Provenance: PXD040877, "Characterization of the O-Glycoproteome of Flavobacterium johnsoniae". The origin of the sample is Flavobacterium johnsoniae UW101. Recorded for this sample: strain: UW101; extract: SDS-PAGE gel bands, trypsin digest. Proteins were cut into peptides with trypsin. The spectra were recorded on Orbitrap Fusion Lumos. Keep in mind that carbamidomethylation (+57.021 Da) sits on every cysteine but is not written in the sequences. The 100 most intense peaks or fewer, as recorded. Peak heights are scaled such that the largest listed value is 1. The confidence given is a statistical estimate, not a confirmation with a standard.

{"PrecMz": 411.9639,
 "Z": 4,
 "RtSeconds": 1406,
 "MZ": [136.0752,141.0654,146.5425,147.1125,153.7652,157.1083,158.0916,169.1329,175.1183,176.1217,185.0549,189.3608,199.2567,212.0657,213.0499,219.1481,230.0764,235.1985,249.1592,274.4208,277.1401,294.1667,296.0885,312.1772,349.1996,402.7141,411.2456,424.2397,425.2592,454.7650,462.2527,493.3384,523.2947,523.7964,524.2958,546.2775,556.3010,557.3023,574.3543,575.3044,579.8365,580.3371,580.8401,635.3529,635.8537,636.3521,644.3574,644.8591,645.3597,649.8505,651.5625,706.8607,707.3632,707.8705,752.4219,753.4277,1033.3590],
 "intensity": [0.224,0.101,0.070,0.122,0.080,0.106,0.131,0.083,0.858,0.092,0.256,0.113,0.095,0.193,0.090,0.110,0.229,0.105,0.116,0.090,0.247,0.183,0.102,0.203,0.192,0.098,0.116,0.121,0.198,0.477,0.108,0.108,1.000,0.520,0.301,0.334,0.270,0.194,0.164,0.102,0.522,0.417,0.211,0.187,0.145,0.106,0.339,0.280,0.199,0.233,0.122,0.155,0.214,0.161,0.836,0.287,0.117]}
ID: GADNELHRPVMIHR - 99%
Modified residues: none
Formula: C69H113N25O20S
Share of listed intensity explained: 66%
Species: Flavobacterium johnsoniae
Order not shown by the fragments: G1-N4, P9-V10
Assigned peaks: 523.29 = y8^2; 175.12 = y1; 752.42 = y6; 579.84 = y9^2; 523.80 = y8^2 iso1; 454.77 = y7^2; 580.34 = y9^2 iso1; 644.36 = y10^2; 524.30 = y8^2 iso2; 753.43 = y6 iso1; 644.86 = y10^2 iso1; 556.30 = y4; 230.08 = DN internal; 580.84 = y9^2 iso2; 312.18 = y2; 645.36 = y10^2 iso2; 425.26 = y3; 557.30 = y4 iso1; 349.20 = y8^3; 635.35 = y10-H2O^2; 294.17 = y2-H2O; 635.85 = y10-H2O^2 iso1; 158.09 = y1-NH3; 157.11 = y1-H2O; 636.35 = y10-H2O^2 iso2; 176.12 = y1 iso1